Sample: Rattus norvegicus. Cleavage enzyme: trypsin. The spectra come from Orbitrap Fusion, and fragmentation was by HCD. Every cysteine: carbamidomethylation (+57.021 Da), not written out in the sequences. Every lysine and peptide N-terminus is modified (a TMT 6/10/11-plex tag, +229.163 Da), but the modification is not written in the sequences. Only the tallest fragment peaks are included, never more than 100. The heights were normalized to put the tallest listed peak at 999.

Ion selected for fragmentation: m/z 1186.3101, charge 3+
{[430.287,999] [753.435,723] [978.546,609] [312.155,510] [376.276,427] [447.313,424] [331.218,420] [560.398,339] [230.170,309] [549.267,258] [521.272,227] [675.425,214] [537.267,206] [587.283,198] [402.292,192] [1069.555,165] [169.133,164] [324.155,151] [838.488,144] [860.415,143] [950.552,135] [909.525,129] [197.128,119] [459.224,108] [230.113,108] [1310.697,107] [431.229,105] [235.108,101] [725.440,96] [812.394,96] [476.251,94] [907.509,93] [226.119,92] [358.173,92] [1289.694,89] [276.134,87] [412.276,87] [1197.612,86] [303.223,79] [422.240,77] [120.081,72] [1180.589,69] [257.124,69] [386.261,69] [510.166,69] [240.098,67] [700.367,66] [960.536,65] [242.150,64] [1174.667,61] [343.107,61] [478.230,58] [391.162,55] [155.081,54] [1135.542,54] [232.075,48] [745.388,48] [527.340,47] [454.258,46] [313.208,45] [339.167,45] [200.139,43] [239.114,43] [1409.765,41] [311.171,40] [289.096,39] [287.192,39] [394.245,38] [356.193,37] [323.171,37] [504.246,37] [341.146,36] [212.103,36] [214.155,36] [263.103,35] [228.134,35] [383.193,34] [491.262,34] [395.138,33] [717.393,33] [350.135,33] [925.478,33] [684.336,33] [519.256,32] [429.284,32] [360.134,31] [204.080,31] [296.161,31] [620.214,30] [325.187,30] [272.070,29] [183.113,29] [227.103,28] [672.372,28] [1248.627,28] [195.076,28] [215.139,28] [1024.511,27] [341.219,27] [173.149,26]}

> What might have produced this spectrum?
TVPPEPGAPVDFQLLTQQVIQCAYDIAK (99%)

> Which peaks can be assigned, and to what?
376.276 y1+, 447.313 y2+, 560.398 y3+, 675.425 y4+, 838.488 y5+, 909.525 y6+, 1069.555 y7+, 1197.612 y8+, 1310.697 y9+, 1409.765 y10+, 331.218 b1+, 430.287 b2+, 527.340 b3+, 753.435 b5+, 907.509 b7+, 978.546 b8+, 1174.667 b10+, 1289.694 b11+, 1180.589 y8-NH3+, 412.276 b2-H2O+, 960.536 b8-H2O+, 303.223 a1+, 402.292 a2+, 725.440 a5+, 950.552 a8+, 155.081 internal PG, 169.133 internal VP-CO, 197.128 internal VP, 200.139 internal QV-CO, 204.080 internal CA-CO, 212.103 internal TQ-H2O, 214.155 internal QL-CO, 215.139 internal LT, 226.119 internal PGA, 227.103 internal PE, 228.134 internal QV, 230.113 internal TQ, 232.075 internal CA, 235.108 internal AY, 242.150 internal QL, 257.124 internal QQ, 263.103 internal DF, 276.134 internal FQ, 289.096 internal QC, 312.155 internal PVD, 323.171 internal PGAP, 324.155 internal PPE, 325.187 internal GAPV, 341.219 internal QVI, 350.135 internal AYD, 356.193 internal QQV, 358.173 internal TQQ, 360.134 internal QCA, 383.193 internal APVD, 391.162 internal DFQ, 395.138 internal CAY, 422.240 internal PGAPV, 459.224 internal PVDF, 478.230 internal PPEPG, 504.246 internal DFQL, 510.166 internal CAYD, 537.267 internal PGAPVD, 549.267 internal PPEPGA, 587.283 internal PVDFQ, 700.367 internal PVDFQL, 120.081 Imm-F, 230.170 intact tag

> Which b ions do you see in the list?
b1, b2, b3, b5, b7, b8, b10 and b11.

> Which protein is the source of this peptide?
ARF GTPase-activating protein GIT1 (Git1, Q9Z272), residues 728 to 755.